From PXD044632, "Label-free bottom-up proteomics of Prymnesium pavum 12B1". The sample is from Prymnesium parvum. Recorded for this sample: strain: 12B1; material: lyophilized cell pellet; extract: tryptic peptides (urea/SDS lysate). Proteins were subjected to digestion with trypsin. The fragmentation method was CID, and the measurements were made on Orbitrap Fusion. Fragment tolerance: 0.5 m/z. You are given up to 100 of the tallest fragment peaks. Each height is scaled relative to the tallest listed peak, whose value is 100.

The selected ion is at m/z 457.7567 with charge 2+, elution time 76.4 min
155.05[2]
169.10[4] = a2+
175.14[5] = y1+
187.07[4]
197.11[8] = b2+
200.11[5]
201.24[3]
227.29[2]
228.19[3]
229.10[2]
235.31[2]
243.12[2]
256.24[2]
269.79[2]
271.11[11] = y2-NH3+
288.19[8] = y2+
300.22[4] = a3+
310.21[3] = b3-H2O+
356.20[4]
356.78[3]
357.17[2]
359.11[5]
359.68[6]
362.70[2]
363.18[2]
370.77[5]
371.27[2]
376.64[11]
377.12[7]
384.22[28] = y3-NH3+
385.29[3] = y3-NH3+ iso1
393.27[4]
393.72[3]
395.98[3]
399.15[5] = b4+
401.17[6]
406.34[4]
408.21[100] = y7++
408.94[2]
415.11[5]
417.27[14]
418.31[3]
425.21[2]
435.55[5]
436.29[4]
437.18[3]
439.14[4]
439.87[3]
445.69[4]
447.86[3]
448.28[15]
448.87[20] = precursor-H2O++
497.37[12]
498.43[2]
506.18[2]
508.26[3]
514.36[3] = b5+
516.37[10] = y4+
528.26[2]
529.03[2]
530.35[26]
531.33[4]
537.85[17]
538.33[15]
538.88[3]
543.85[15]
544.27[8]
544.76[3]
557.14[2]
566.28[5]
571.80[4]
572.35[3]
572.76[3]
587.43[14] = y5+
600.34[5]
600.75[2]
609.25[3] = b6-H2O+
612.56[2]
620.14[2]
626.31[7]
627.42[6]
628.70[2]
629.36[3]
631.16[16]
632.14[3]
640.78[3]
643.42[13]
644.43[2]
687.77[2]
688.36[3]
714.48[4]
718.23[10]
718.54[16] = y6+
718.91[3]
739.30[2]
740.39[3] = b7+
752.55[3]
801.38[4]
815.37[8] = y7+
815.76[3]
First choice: VPMADLLR
Conf.: near certain
Modifications: none
Elemental formula: C40H71N11O11S
Calculated monoisotopic mass: 913.5055 Da
Matched intensity: 40%
Backbone bonds with an ion: 7 of 7
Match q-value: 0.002
Source protein: Histone deacetylase domain-containing protein (AB1Y20_022493, A0AB34JJ02)
Protein's organism: Prymnesium parvum
Precursor neutral mass: 913.499 Da
Stretches of unproven order: none